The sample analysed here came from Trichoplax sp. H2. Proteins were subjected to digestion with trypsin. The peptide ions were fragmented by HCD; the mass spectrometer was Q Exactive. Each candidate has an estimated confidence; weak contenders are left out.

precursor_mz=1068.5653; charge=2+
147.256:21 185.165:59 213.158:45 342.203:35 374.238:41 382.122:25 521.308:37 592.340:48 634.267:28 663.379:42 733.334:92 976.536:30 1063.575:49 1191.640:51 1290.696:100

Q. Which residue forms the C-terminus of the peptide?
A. L/I (leucine or isoleucine).

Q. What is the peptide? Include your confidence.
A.
1. IVEFEDLVQSVDVAAFNKL [0.99]

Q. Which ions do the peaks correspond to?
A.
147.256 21 unknown
185.165 59 a2+
213.158 45 b2+
342.203 35 b3+
374.238 41 y3+
382.122 25 unknown
521.308 37 y4+
592.340 48 y5+
634.267 28 unknown
663.379 42 y6+
733.334 92 b6+
976.536 30 y9+
1063.575 49 y10+
1191.640 51 y11+
1290.696 100 y12+